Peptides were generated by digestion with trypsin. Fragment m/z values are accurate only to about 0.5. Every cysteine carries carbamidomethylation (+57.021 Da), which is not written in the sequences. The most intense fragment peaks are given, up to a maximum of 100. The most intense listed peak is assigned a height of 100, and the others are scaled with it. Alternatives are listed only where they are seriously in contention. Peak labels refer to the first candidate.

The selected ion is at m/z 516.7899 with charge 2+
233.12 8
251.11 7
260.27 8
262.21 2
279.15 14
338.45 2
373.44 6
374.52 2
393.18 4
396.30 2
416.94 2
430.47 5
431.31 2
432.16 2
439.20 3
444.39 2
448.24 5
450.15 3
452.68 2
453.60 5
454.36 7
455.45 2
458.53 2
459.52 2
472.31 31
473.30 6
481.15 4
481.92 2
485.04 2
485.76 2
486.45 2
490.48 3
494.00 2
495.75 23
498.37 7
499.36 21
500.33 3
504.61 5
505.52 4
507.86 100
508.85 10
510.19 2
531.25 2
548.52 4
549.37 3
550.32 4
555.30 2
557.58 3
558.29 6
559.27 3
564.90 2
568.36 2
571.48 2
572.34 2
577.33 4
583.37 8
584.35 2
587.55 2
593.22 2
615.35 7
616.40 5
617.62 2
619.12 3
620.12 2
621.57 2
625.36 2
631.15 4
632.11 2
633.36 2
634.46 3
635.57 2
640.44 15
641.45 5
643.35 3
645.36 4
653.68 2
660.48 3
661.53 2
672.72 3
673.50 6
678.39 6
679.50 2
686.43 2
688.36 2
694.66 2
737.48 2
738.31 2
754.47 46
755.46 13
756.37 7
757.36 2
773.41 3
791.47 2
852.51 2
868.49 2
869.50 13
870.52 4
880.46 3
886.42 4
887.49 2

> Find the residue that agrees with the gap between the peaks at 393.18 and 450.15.
Gap: 56.97 | Match: glycine (G) | Residue mass: 57.02

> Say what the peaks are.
{"y2": 260.27, "y4": 486.45, "y5": 583.37, "y6": 640.44, "y7": 754.47, "y8": 869.50, "b2": 279.15, "b3": 393.18, "b4": 450.15, "b7": 773.41, "b8": 886.42, "y7-NH3": 737.48, "y8-NH3": 852.51, "b8-H2O": 868.49, "a2": 251.11, "parent-H2O++": 507.86, "y5 isotope": 584.35, "y6 isotope": 641.45, "y7 isotope": 755.46, "y8 isotope": 870.52, "b8 isotope": 887.49}

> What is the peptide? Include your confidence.
1. YDNGPLLLK	near certain, 99%

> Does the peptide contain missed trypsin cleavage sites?
Missed cleavages: none.

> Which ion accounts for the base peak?
m/z 507.86 is labelled parent-H2O++, which refers to the whole peptide after loss of water.

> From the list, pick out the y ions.
y2, y4, y5, y6, y7 and y8.